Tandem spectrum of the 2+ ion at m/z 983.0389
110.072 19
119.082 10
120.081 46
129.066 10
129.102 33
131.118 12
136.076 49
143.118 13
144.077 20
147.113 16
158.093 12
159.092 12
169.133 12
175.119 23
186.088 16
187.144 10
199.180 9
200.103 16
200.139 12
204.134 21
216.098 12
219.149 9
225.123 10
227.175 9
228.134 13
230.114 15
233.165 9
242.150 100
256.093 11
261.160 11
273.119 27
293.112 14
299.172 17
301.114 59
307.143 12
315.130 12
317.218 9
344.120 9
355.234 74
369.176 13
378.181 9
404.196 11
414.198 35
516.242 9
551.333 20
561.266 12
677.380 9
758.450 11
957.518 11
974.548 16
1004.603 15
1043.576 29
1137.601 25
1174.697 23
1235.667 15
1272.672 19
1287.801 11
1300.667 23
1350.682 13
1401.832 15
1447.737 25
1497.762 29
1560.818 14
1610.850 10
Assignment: IQLIFDSADQKLEFLGK, 0.99
Mods: none; Chemical formula: C91H145N21O27; Theoretical neutral mass: 1964.0619 Da; Matched intensity: 32%; Bond coverage: 8 of 16; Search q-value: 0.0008; Source protein: Uncharacterized protein (GEV33_000750, A0A8J6HYJ8); Protein's organism: Tenebrio molitor; Residues the ladder does not order: I1-Q2, S7-F14
Assigned peaks: 120.081 -> imm F; 129.102 -> y1-H2O; 147.113 -> y1; 204.134 -> y2; 225.123 -> b2-NH3; 242.150 -> b2; 315.130 -> internal ADQ; 317.218 -> y3; 355.234 -> b3; 1235.667 -> y11; 1350.682 -> y12; 1497.762 -> y13; 1610.850 -> y14

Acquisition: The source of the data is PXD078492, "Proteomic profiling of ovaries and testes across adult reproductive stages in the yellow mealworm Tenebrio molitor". This sample is of Tenebrio molitor origin. Sample conditions: material: ovary; time: 1 days post-eclosion. Protease: trypsin. The peptide ions were fragmented by HCD; the mass spectrometer was Q Exactive HF.